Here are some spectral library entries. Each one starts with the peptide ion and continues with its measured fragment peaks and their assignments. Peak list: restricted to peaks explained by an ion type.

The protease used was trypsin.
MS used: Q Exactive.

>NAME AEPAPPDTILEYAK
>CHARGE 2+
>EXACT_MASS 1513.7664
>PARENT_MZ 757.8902
#Product m/z	Abundance (%)	annotation
129.102	41	y1-H2O
130.086	12	y1-NH3
136.076	23	Y immonium
141.102	36	int PA-CO
147.113	20	y1
169.097	45	int PA
173.092	27	a2
185.092	7	int PD-CO
195.112	5	int PP
199.108	7	int EP-CO
200.139	5	y2-H2O
201.087	28	b2
201.123	18	y2-NH3
213.087	15	int PD
215.139	8	int TI
218.150	16	y2
227.103	12	int EP
243.133	8	int LE
298.140	19	b3
310.140	13	int PPD
314.134	6	int PDT
369.177	5	b4
381.214	18	y3
411.186	10	int PPDT
427.220	5	int PDTI
510.256	9	y4
524.271	12	int PPDTI
525.278	24	y9++
573.806	100	y10++
623.341	15	y5
637.357	13	int PPDTIL
669.349	5	int PDTILE
736.426	6	y6
837.468	13	y7
952.498	12	y8
1049.552	35	y9
1146.605	28	y10
Probability: 0.99